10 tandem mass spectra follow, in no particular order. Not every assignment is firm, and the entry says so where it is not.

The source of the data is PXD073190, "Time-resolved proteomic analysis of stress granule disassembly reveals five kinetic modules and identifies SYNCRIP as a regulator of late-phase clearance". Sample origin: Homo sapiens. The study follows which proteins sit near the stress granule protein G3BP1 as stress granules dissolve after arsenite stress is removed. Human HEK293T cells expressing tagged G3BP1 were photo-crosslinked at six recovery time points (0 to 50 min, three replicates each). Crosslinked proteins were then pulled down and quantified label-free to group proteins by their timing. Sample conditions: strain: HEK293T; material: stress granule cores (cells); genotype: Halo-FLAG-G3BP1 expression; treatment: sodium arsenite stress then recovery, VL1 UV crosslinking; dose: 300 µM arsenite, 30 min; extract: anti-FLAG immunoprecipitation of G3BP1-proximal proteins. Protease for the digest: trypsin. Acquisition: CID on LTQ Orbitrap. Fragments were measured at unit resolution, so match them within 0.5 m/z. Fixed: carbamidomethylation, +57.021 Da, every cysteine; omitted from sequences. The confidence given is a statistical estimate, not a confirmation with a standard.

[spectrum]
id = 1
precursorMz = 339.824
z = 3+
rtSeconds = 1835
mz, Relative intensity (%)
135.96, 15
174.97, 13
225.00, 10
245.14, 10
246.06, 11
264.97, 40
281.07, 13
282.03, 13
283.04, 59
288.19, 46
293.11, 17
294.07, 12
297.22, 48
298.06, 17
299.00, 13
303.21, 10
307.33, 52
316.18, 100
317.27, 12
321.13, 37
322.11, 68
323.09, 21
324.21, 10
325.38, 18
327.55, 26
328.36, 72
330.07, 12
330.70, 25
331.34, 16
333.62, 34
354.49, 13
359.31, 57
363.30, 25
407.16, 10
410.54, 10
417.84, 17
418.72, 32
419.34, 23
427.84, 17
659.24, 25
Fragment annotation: y1 (174.97); y2 (288.19); y3 (359.31); y6++ (363.30); y7++ (427.84); b2 (293.11); b3 (407.16); b5 (659.24); b5++ (330.07); b5-H2O++ (321.13); a2 (264.97)
Candidate sequences:
#1 YENEVALR plus an aluminium ion in place of three protons (+23.958 Da), site not determined (0.90)
Taxon: Homo sapiens
Measured neutral mass: 1016.450 Da

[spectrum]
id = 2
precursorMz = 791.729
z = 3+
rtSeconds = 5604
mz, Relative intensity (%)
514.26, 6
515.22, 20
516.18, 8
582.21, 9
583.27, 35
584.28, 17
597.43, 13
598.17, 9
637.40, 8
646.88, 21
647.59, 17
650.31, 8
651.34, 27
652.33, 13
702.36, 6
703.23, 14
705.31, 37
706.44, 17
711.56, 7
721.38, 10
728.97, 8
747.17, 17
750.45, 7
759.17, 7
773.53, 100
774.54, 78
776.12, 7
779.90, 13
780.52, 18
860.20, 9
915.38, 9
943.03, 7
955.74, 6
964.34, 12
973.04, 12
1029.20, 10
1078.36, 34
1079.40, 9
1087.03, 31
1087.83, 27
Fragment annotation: nothing assigned
Candidate sequences: unassigned
Measured neutral mass: 2372.165 Da

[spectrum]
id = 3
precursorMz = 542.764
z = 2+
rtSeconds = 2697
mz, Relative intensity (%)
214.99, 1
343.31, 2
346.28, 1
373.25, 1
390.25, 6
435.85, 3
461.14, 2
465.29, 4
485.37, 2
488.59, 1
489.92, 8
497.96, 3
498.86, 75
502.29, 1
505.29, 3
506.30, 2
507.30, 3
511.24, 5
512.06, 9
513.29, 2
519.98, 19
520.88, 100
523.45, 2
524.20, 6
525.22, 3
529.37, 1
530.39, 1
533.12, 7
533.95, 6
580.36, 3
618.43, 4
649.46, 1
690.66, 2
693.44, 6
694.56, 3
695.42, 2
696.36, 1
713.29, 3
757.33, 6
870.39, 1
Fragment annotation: y3 (390.25); y4 (505.29); y5 (618.43); y6 (757.33); y7++ (435.85); b5 (580.36)
Candidate sequences:
#1 TLLDIDNTR with an aluminium ion in place of three protons (+23.958 Da); the site is not settled (0.40)
Measured neutral mass: 1083.513 Da

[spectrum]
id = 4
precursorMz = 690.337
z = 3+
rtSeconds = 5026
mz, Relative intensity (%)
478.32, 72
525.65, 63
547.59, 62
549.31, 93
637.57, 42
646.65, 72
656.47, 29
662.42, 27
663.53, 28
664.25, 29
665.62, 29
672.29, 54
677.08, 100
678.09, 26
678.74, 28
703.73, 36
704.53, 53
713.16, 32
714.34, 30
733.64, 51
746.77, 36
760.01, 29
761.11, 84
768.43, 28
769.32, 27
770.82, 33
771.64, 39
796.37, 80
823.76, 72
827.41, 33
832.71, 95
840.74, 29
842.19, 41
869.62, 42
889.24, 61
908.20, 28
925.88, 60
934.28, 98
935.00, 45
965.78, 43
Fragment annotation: y4 (478.32); y5 (549.31); y6 (662.42); y13++ (770.82); y16++ (935.00); b12++ (704.53); b13++ (761.11); b14++ (796.37)
Candidate sequences:
#1 SLEAEILQLQEELASSER with an aluminium ion in place of three protons (+23.958 Da); the site is not settled (0.40)
Measured neutral mass: 2067.989 Da

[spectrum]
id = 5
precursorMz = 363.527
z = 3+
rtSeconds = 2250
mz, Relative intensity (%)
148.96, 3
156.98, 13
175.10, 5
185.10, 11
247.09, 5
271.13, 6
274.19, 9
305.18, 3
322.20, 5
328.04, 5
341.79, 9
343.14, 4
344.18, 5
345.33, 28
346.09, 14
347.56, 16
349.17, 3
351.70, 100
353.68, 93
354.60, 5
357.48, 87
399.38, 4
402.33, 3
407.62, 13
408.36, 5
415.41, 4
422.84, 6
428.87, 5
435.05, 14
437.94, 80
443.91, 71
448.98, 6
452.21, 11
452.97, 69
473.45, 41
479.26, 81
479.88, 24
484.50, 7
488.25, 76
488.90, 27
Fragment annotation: y1 (175.10); y2 (274.19); y3 (402.33); y4++ (271.13); y7++ (452.97); y8++ (488.25); b2 (185.10); b4 (435.05); b7++ (408.36); a2 or y1-H2O (156.98); precursor-H2O+++ (357.48)
Candidate sequences:
#1 LASYLDKVR with an aluminium ion in place of three protons (+23.958 Da); the site is not settled (0.90)
Measured neutral mass: 1087.559 Da

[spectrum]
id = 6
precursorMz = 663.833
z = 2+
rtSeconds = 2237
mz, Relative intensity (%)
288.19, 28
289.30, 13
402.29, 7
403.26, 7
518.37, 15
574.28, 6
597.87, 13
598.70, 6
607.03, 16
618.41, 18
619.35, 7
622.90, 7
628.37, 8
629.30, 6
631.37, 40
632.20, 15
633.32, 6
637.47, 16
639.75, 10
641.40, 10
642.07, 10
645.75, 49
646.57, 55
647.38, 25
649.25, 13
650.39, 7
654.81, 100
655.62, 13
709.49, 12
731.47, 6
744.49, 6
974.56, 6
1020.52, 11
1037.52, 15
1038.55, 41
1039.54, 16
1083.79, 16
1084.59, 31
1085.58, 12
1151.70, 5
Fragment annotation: y3 (402.29); y5 (618.41); y6 (731.47); y10++ (607.03); b6 (709.49); b9 (1038.55); y10-H2O++ (597.87); b9-H2O (1020.52); precursor-H2O++ (654.81); y5 13C (619.35); b9 13C (1039.54)
Candidate sequences:
#1 NSKIEISELNR + an aluminium ion in place of three protons (+23.958 Da) (site open) (0.90)
Taxon: Homo sapiens
Measured neutral mass: 1325.651 Da

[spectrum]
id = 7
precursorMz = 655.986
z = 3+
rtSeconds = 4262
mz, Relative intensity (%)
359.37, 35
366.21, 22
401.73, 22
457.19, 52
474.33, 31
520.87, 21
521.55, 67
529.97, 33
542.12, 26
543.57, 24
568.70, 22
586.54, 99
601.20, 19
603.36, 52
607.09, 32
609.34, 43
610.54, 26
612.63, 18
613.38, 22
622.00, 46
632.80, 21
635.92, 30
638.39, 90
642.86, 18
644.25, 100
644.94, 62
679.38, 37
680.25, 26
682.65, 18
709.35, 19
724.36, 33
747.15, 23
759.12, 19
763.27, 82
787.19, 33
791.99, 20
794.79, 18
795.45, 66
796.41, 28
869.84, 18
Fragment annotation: y3 (359.37); y4 (474.33); y5 (603.36); y9++ (529.97); y10++ (586.54); y11++ (622.00); y12++ (679.38); y14+++ (542.12); b5 (609.34); b6 (724.36); b7 (795.45); b12++ (682.65); y9-H2O++ (520.87); b13++ or y13-H2O++ (747.15); b7 13C (796.41)
Candidate sequences:
#1 LNDLEDALQQAKEDLAR with an aluminium ion in place of three protons (+23.958 Da) (unlocalised) (0.90)
Taxon: Homo sapiens
Measured neutral mass: 1964.936 Da

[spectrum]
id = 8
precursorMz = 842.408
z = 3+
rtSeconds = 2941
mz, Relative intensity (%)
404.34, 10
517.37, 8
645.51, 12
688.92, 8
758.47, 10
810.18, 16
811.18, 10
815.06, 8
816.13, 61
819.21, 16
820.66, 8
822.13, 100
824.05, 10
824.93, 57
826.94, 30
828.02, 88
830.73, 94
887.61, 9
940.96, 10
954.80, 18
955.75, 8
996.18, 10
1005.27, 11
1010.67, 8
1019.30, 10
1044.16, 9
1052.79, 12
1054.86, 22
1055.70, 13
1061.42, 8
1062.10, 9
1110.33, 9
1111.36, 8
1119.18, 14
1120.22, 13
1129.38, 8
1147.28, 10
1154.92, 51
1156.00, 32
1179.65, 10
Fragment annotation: nothing assigned
Candidate sequences: unidentified
Measured neutral mass: 2524.202 Da

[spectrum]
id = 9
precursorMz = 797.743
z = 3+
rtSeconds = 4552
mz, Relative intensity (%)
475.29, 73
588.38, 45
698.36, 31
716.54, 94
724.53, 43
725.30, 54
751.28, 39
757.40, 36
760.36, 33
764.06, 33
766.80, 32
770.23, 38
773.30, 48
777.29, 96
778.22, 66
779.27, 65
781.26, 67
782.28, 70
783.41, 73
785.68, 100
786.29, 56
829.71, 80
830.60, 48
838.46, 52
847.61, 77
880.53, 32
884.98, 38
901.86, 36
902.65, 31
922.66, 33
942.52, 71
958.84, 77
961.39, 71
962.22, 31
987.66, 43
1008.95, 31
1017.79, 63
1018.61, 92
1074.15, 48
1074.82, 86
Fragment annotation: nothing assigned
Candidate sequences: no confident match
Measured neutral mass: 2390.207 Da

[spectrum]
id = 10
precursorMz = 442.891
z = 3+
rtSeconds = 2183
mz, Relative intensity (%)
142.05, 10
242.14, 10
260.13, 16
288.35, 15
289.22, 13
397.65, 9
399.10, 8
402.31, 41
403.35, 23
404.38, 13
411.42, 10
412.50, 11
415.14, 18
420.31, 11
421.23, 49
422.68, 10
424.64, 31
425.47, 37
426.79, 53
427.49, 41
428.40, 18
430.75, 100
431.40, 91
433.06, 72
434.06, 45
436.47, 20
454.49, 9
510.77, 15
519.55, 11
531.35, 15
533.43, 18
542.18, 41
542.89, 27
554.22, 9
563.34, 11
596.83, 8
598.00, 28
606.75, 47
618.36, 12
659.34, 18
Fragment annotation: y3 (402.31); y4 (531.35); y5 (618.36); y9++ (563.34); y10++ (606.75); b8-H2O++ (454.49)
Candidate sequences:
#1 NSKIEISELNR + an aluminium ion in place of three protons (+23.958 Da) (site open) (0.90)
Taxon: Homo sapiens
Measured neutral mass: 1325.651 Da